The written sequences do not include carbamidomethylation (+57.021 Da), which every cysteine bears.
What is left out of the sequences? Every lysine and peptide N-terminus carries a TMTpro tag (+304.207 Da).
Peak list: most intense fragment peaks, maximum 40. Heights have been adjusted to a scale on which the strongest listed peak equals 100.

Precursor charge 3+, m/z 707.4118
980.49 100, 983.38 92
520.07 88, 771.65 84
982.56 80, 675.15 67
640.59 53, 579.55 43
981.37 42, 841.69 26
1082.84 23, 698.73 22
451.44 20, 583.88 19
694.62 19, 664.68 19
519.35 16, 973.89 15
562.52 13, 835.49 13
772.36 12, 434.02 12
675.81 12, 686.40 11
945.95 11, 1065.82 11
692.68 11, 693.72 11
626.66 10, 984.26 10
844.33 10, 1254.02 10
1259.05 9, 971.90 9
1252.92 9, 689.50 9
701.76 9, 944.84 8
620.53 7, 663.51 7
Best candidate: EKGDQLFDQK
ID confidence: high
Mods: only the fixed ones | Molecular formula: C76[13C]21H157N17[15N]6O28 | Mass error: +1.9 ppm | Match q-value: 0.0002 | From protein: Transcription termination factor 2 (TTF2, Q9UNY4) | Position in protein: 157-166 | Organism: Homo sapiens
Marked peaks:
b4^2+ 520.07
b8^2+ 771.65
b6^2+ 640.59
y2 579.55
y4 841.69
y6 1082.84
y1 451.44
b5^2+ 583.88
y3 694.62
y2-NH3 562.52
b2^2+ 434.02
y9^2+ 844.33
parent-H2O^3+ 701.76

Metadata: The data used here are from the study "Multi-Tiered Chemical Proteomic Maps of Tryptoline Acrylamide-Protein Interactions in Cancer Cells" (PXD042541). Sample source (organism): Homo sapiens. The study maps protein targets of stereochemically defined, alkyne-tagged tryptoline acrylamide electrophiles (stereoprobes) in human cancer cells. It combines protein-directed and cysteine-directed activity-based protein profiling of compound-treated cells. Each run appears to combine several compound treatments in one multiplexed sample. Conditions of this sample: strain: Ramos; material: cells. The enzyme used for digestion was trypsin. The peptide ions were fragmented by CID. Fragment tolerance: 0.5 m/z.